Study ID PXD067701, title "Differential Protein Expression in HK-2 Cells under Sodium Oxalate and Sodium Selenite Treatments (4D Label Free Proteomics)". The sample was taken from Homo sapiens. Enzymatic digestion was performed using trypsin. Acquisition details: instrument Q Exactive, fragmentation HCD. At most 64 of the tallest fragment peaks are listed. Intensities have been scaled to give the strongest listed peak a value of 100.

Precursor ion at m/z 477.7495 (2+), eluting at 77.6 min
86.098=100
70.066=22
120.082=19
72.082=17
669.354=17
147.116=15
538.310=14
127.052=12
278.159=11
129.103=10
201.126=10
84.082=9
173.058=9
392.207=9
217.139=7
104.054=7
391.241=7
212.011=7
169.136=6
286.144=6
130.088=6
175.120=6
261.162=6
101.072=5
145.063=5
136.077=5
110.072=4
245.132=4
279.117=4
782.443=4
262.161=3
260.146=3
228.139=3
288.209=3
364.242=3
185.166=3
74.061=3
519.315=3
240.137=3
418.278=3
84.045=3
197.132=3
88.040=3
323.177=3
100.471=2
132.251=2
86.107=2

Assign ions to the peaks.
84.08 → imm K-NH3
86.10 → imm L/I
88.04 → imm D
104.05 → imm M
120.08 → imm F
129.10 → y1-H2O
130.09 → y1-NH3
145.06 → a2
147.12 → y1
173.06 → b2
260.15 → y2-H2O
261.16 → int. FL
278.16 → y2
286.14 → b3
391.24 → y3
392.21 → int. LMF
538.31 → y4
669.35 → y5
782.44 → y6

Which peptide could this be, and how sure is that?
GDLMFLMK
Chance of being right: 99%